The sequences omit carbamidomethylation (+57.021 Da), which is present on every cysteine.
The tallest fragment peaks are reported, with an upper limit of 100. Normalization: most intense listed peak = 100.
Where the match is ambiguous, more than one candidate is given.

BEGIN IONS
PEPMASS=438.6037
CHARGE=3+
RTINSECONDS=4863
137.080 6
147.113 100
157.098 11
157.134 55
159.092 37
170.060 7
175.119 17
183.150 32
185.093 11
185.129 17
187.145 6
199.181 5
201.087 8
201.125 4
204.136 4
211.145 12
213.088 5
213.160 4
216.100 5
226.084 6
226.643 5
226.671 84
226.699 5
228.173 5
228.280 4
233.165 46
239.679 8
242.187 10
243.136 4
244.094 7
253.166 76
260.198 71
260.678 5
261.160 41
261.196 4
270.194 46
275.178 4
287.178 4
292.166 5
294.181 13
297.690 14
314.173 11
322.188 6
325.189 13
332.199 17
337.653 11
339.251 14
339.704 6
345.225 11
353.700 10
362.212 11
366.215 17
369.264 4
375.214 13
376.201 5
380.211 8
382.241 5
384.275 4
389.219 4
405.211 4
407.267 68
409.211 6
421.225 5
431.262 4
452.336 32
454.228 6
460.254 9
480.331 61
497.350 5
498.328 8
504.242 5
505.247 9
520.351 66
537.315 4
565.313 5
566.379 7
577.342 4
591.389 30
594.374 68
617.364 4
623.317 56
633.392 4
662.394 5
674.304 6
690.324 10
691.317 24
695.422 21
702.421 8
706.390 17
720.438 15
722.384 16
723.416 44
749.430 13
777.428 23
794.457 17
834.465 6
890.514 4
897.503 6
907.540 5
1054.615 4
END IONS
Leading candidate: LRPINEALFLK [99%]
Modifications: none
Elemental formula: C62H104N16O15
Theoretical neutral mass: 1312.7867 Da
Bond coverage: 8 of 10
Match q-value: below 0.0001
Neutral mass: 1312.789 Da
Fragment matches:
y1: 147.113
internal-AL-CO: 157.134
b3-H2O²⁺: 175.119
internal-PI-CO: 183.150
internal-AL: 185.129
internal-EA: 201.087
y3²⁺: 204.136
internal-PI: 211.145
internal-NE-CO: 216.100
internal-NE-H2O: 226.084
internal-LF-CO: 233.165
y2-H2O: 242.187
internal-NE: 244.094
b2-NH3: 253.166
y2: 260.198
y4²⁺: 260.678
internal-LF: 261.160
b2: 270.194
b5²⁺: 297.690
internal-EAL: 314.173
internal-PIN: 325.189
internal-ALF: 332.199
a3: 339.251
b6-NH3²⁺: 353.700
b6²⁺: 362.212
b7-NH3²⁺: 389.219
y3: 407.267
a4: 452.336
internal-PINE: 454.228
b4: 480.331
y4: 520.351
a5: 566.379
b5-NH3: 577.342
y5: 591.389
b5: 594.374
a6: 695.422
y6-H2O: 702.421
b6-NH3: 706.390
y6: 720.438
b6: 723.416
b7-NH3: 777.428
b7: 794.457
b8-NH3: 890.514
b8: 907.540
b9: 1054.615

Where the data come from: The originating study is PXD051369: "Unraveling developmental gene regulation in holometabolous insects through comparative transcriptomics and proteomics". The sample was taken from Bombyx mori. The sample: material: whole animal; time: pupa, day 3 post-pupation; stage: pupa. Digestion enzyme: trypsin. The mass spectrometer used was Orbitrap Exploris 480, with HCD as the fragmentation method.